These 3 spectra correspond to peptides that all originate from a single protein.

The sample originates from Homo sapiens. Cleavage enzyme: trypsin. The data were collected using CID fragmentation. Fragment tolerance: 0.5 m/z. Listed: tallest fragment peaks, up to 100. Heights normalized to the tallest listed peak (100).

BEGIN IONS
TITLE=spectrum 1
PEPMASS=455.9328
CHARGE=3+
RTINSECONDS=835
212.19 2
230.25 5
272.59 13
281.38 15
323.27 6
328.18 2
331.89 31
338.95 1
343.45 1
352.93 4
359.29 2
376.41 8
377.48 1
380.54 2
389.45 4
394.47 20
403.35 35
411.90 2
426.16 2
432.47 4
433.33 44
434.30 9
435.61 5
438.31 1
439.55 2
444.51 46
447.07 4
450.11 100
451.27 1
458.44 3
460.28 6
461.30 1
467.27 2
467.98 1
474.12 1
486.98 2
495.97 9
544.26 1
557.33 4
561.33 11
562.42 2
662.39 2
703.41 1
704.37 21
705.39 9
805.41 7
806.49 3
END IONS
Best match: (tmt)-TEPFTQGK(tmt) (confident)
Annotated peaks: 281.38: y3²⁺, 331.89: y4²⁺, 352.93: b4²⁺, 376.41: y1, 377.48: y1 M+1, 394.47: b5-H2O²⁺, 403.35: b5²⁺, 433.33: y2, 434.30: y2 M+1, 450.11: prec-H2O³⁺, 458.44: b6-H2O²⁺, 460.28: b2, 461.30: b2 M+1, 467.27: b6²⁺, 495.97: b7²⁺, 557.33: b3, 561.33: y3, 562.42: y3 M+1, 662.39: y4, 704.37: b4, 705.39: b4 M+1, 805.41: b5, 806.49: b5 M+1

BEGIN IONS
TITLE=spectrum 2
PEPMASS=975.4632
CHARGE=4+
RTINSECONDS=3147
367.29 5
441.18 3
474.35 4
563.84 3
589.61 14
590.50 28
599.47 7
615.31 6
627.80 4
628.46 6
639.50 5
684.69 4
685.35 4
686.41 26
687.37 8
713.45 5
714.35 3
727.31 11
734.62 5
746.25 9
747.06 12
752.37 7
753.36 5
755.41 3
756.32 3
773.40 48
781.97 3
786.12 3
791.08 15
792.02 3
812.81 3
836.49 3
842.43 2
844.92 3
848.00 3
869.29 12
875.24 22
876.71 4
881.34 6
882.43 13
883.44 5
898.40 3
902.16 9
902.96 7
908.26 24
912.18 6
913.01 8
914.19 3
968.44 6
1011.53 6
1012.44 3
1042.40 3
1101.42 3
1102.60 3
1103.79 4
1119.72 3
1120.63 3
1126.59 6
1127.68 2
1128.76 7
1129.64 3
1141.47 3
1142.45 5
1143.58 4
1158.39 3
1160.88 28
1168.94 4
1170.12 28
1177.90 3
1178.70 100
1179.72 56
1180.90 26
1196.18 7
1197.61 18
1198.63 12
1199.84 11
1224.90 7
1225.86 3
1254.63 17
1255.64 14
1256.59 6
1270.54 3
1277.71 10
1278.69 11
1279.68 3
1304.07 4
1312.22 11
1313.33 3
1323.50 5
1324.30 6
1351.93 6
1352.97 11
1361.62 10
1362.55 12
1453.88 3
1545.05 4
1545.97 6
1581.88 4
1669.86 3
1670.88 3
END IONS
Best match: (tmt)-QEQAPVEDAGPTGANEDDSDVPAVVPLSEYDAVER (confident)
Annotated peaks: 474.35: y4, 615.31: b3, 686.41: b4, 687.37: b4 M+1, 752.37: y6, 773.40: y14²⁺, 791.08: b14²⁺, 881.34: y7, 882.43: b6, 883.44: b6 M+1, 968.44: y8, 1011.53: b7, 1012.44: b7 M+1, 1126.59: b8, 1127.68: b8 M+1, 1178.70: y10, 1179.72: y10 M+1, 1197.61: b9, 1198.63: b9 M+1, 1254.63: b10, 1255.64: b10 M+1, 1277.71: y11, 1361.62: b25²⁺

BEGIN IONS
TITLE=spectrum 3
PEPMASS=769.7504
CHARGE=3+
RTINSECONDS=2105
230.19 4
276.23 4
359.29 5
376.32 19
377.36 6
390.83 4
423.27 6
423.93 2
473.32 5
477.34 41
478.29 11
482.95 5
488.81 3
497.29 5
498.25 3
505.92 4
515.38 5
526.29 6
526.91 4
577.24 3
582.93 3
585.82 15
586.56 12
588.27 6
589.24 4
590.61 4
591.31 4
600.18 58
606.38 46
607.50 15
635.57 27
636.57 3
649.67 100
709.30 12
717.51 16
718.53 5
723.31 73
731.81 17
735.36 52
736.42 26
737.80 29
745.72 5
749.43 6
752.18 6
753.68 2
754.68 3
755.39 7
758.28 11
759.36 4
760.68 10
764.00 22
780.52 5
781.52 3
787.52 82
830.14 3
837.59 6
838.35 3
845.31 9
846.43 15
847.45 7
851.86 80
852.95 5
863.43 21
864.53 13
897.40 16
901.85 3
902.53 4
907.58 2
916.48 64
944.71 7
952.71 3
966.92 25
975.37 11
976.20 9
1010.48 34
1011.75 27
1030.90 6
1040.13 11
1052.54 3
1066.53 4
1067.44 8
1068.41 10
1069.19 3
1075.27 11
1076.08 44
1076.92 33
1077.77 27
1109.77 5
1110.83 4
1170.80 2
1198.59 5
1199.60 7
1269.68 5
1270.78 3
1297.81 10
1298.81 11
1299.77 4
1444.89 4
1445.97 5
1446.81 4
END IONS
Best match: (tmt)-ERPPAPSSFVFQEETK(tmt) (confident)
Annotated peaks: 376.32: y1, 377.36: y1 M+1, 477.34: y2, 478.29: y2 M+1, 497.29: b2-H2O, 515.38: b2, 526.29: b8²⁺, 600.18: b9²⁺, 606.38: y3, 607.50: y3 M+1, 649.67: b10²⁺, 709.30: b4, 723.31: b11²⁺, 735.36: y4, 736.42: y4 M+1, 764.00: prec-H2O³⁺, 780.52: b5, 781.52: b5 M+1, 846.43: y5-NH3, 847.45: y5-NH3 M+1, 851.86: b13²⁺, 863.43: y5, 864.53: y5 M+1, 897.40: y14²⁺, 975.37: y15²⁺, 1010.48: y6, 1198.59: b9, 1297.81: b10, 1444.89: b11

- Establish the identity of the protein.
  A-kinase anchor protein 12 (AKAP12, Q02952).